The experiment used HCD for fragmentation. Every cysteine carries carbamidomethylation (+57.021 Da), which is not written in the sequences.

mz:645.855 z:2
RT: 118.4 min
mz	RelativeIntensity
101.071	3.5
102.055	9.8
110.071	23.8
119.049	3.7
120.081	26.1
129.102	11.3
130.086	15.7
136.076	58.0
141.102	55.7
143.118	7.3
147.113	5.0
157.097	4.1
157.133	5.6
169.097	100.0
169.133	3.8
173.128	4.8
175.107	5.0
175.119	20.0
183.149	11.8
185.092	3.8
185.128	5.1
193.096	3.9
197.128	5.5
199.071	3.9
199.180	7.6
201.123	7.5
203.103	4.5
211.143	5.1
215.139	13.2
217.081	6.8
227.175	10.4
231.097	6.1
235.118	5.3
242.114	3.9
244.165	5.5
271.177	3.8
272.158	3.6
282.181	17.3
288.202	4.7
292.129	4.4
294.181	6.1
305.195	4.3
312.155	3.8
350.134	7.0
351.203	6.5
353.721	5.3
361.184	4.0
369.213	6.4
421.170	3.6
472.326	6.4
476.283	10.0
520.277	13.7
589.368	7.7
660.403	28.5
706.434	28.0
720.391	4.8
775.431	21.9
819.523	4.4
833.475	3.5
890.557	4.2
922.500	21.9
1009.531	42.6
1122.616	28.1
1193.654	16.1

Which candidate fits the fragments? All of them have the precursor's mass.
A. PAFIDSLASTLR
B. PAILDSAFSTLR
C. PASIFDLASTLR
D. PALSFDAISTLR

D
Matched b and y ions by option: 7 for A, 8 for B, 10 for C and 13 for D.

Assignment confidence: 0.99
Interpreted peaks:
  120.081 immonium F
  141.102 a2
  157.133 int(AL-CO)
  169.097 b2
  173.128 int(LS-CO)
  175.119 y1
  185.128 int(AL)
  197.128 int(TL-H2O)
  201.123 int(LS)
  215.139 int(TL)
  271.177 y2-NH3
  272.158 int(ALS)
  282.181 b3
  288.202 y2
  350.134 int(SFD)
  351.203 b4-H2O
  369.213 b4
  421.170 int(SFDA)
  476.283 y4
  589.368 y5
  660.403 y6
  775.431 y7
  922.500 y8
  1009.531 y9
  1122.616 y10
  1193.654 y11